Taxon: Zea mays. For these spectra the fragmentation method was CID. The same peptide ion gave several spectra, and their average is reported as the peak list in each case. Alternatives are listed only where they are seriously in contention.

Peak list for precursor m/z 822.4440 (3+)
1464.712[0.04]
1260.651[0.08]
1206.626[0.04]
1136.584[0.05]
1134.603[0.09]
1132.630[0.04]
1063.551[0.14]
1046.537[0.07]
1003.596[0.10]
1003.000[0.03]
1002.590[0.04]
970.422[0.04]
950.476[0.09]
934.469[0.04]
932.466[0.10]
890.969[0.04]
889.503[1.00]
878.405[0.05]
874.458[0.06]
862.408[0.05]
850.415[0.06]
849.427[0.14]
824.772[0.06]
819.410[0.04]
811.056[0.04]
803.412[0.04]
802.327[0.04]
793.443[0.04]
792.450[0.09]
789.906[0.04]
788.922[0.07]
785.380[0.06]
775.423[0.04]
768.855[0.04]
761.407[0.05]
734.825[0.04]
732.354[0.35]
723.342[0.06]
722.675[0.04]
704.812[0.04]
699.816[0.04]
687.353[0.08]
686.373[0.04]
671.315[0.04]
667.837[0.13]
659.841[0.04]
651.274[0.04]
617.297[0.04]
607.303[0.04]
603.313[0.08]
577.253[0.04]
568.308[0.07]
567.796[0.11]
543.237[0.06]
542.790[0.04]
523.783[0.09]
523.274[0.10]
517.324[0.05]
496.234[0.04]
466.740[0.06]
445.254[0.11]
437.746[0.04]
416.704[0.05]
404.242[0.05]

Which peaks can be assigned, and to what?
404.242  y4
517.324  y5 +L
792.450  y7 +FQ
889.503  y8 +P
445.254  y8(2+)
1002.590  y9 +I
1260.651  y11 +EE
686.373  b6
849.427  b7 +Y
950.476  b8 +T
1063.551  b9 +I
1134.603  b10 +A
567.796  b10(2+)
603.313  b11(2+) +A
667.837  b12(2+) +E
732.354  b13(2+) +E
788.922  b14(2+) +I
775.423  y7-NH3
568.308  b5-NH3
416.704  b7-NH3(2+)
932.466  b8-H2O
466.740  b8-H2O(2+)
1046.537  b9-NH3
523.274  b9-H2O(2+)
523.783  b9-NH3(2+)
723.342  b13-H2O(2+)
793.443  y7 iso1

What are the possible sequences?
KVDELTYTIAAEEIPFQLGLSK, confident

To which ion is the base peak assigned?
The m/z 889.503 peak is y8, meaning the last 8 residues (PFQLGLSK), charge 1+.

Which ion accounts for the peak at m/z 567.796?
m/z 567.796 is b10(2+): the first 10 residues (KVDELTYTIA), charge 2+.